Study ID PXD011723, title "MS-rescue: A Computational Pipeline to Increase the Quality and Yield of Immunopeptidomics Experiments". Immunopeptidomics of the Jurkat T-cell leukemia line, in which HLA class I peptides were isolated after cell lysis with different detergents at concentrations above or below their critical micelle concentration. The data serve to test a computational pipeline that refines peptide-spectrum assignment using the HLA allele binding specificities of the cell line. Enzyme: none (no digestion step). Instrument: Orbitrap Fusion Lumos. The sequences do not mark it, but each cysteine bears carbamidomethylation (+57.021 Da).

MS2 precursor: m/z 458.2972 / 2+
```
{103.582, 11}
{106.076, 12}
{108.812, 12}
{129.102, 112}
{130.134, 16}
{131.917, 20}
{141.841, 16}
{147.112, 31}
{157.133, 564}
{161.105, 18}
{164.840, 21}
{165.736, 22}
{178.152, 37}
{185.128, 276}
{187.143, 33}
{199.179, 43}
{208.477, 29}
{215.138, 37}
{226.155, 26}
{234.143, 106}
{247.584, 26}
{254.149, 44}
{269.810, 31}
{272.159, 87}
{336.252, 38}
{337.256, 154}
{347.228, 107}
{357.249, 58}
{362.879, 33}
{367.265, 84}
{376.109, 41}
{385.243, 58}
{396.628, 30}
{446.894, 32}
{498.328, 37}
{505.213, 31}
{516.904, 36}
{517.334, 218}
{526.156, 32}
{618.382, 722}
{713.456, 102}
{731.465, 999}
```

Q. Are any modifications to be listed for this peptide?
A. None to report.

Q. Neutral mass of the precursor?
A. Multiplying (m/z − 1.00728) by 2 gives a neutral mass of 914.580 Da.

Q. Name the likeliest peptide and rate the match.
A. ALLTGIISK, probability 99%

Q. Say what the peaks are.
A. 129.10: y1-H2O; 147.11: y1; 157.13: a2; 185.13: b2; 187.14: internal LT-CO; 215.14: internal LT; 234.14: y2; 254.15: internal LTG-H2O; 272.16: internal LTG; 347.23: y3; 385.24: internal LLTG; 517.33: y5; 618.38: y6; 713.46: y7-H2O; 731.47: y7

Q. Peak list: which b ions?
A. b2.

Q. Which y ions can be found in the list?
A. y1, y2, y3, y5, y6 and y7.

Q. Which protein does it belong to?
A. Nuclear pore complex protein Nup205 (NUP205, Q92621), residues 1674 to 1682.

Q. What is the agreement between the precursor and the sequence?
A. By calculation the m/z is 458.2973, which means an error of -0.2 ppm.